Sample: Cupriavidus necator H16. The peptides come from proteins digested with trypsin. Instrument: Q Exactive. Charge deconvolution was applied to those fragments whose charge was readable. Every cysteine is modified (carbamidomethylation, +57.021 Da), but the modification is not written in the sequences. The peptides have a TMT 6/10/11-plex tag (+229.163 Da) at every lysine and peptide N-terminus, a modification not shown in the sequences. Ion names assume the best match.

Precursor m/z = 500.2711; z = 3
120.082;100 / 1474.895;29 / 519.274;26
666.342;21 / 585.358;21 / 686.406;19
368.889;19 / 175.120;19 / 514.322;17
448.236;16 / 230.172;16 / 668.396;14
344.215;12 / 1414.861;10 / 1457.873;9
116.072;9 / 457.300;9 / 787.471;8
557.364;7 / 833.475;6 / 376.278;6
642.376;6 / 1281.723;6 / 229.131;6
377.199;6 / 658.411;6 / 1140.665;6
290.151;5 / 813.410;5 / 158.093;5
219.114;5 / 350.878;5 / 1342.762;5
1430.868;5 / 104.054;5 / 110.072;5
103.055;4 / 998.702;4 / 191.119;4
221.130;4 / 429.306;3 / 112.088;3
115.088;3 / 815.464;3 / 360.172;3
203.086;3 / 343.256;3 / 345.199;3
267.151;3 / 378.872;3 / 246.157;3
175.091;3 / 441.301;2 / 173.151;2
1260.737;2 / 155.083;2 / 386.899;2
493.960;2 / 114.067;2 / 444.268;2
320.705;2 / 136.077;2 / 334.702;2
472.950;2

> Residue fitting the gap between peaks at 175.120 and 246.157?
Gap of 71.037 observed, consistent with residue mass 71.037 for alanine (A).

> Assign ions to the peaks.
104.054	imm M
112.088	imm R-NH3
120.082	imm F
158.093	y1-NH3
175.091	internal-AM-CO
175.120	y1
191.119	internal-FA-CO
203.086	internal-AM
219.114	internal-FA
229.131	y2-NH3
230.172	tag ion
246.157	y2
290.151	internal-FAA
344.215	b1
360.172	y3-NH3
377.199	y3
429.306	a2
448.236	y4
457.300	b2
514.322	b3
519.274	y5
557.364	a4
585.358	b4
658.411	a5
666.342	y6
668.396	b5-H2O
686.406	b5
813.410	y7
815.464	b6-H2O
833.475	b6

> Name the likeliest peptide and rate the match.
NLGATFFAAMAR
Match confidence: near certain, 99%